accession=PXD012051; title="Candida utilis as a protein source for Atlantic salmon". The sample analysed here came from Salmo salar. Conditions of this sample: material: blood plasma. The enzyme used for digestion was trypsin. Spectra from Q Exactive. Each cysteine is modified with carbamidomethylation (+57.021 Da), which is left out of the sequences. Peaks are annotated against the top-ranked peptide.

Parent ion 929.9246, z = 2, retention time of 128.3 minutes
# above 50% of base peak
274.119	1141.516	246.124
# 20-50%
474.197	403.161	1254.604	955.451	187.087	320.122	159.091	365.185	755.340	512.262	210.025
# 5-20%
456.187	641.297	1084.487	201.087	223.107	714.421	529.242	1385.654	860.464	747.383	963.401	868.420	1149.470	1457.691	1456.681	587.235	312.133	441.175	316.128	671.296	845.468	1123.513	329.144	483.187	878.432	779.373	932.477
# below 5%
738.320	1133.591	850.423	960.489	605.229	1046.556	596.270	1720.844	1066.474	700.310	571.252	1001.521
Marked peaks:
ion	m/z
y3 +SMK	365.19
y5 +EF	641.30
y6 +N	755.34
y7 +L	868.42
y8 +S	955.45
y9 +E	1084.49
y10 +G	1141.52
y11 +L	1254.60
y12 +M	1385.65
y13 +A	1456.68
b2 +SW	274.12
b3 +E	403.16
b4 +A	474.20
b5 +M	605.23
y6-NH3	738.32
y7-H2O	850.42
y9-H2O	1066.47
y10-H2O	1123.51
b4-H2O	456.19
b5-H2O	587.24
b6-H2O	700.31
a2	246.12
EA internal	201.09
WE internal	316.13
imm. W	159.09
y13 13C	1457.69
Best match: SWEAMLGESLNEFSMK [very strong, 99%]
Monoisotopic mass: 1857.8277 Da
Mass error: +3.7 ppm
Matched intensity: 69%
From protein: Plasma protease C1 inhibitor isoform X1 (LOC106609962, A0ABM3F5N5)
Observed mass: 1857.835 Da
Order not fixed by the main ion series: S1-W2, E12-F13, S14-K16